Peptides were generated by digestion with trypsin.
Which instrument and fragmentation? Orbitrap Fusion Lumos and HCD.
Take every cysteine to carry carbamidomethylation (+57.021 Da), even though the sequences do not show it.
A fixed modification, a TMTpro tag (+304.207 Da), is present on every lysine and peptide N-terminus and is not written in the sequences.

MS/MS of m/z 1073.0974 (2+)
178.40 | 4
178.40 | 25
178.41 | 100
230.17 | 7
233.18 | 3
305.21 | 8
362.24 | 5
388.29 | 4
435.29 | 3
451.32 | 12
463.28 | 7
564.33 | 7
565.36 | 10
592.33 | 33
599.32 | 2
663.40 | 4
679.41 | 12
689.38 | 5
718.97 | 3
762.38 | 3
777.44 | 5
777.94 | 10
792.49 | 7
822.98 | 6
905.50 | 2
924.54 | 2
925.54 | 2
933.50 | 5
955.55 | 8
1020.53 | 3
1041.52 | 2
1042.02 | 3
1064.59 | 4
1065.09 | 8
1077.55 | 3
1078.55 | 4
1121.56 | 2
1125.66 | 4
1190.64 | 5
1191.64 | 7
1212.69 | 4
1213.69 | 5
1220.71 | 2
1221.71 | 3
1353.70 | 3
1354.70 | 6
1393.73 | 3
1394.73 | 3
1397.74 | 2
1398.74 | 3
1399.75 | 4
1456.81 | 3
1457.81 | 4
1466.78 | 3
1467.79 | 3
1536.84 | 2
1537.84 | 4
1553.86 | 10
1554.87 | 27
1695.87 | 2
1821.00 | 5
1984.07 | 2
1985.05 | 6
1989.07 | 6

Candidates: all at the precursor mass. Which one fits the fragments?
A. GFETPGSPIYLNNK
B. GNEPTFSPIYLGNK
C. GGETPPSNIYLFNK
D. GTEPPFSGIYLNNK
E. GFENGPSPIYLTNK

The answer is GTEPPFSGIYLNNK, option D.

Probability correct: 0.99
Fragment assignments: b3 592.33, y1 451.32, y3 679.41, y11 1553.86, y11^2 isotope 777.94, y2 565.36, y5 955.55, tag ion 305.21, precursor-NH3^2 isotope 1065.09, a3 564.33, b2 463.28, y4 792.49, b9 isotope 1191.64, y11^2 777.44, b4 689.38, b9 1190.64, b1 362.24, y8 isotope 1213.69, b6 933.50, y7 1125.66, y10 isotope 1457.81, precursor-NH3^2 1064.59, b8 isotope 1078.55, y8 1212.69, y10 1456.81, b8 1077.55, b11 isotope 1467.79, b10 1353.70, b7 1020.53, b11 1466.78, a2 435.29, a6 905.50, y11-NH3 1536.84, int(PPFSGI) 599.32